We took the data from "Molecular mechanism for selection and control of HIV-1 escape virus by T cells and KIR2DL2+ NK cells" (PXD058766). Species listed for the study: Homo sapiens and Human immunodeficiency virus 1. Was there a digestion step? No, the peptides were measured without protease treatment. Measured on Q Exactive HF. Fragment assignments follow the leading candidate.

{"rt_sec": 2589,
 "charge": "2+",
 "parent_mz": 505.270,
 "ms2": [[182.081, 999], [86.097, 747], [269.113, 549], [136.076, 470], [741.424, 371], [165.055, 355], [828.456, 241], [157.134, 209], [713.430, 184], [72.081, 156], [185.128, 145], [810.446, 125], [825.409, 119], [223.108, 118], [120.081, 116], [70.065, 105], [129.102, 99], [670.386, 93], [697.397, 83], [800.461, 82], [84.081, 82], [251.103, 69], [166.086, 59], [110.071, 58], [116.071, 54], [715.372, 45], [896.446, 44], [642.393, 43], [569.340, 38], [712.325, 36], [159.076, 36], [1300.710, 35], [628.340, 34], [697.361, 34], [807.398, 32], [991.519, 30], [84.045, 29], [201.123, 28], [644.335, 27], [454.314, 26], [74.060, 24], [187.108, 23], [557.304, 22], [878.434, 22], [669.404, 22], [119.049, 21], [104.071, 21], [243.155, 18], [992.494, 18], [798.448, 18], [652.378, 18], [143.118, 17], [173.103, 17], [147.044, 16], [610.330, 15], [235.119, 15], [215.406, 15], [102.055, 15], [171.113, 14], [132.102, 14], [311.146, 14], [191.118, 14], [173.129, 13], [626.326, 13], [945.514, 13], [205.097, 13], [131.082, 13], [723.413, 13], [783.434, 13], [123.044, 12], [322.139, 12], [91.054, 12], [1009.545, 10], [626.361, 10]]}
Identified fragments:
  182.081 y1
  86.097 imm(L/I)
  269.113 y2
  136.076 imm(Y)
  741.424 b7
  828.456 b8
  157.134 a2
  713.430 a7
  185.128 b2
  810.446 b8-H2O
  825.409 y7
  670.386 b6
  800.461 a8
  251.103 y2-H2O
  896.446 y8
  642.393 a6
  569.340 b5
  712.325 y6
  159.076 AS internal
  807.398 y7-H2O
  454.314 b4
  74.060 imm(T)
  878.434 y8-H2O
  652.378 b6-H2O
  131.082 AS-CO internal
  723.413 b7-H2O
  322.139 y3-H2O
Peptide candidates:
#1 LAIRDTASY (confidence 0.99)
Modified residues: none
Elemental formula: C44H72N12O15
Monoisotopic mass: 1008.5240 Da
Share of listed intensity explained: 71%
Backbone bonds with an ion: 8 of 8
Organism: Homo sapiens
Neutral mass: 1008.525 Da
Order taken from the database: none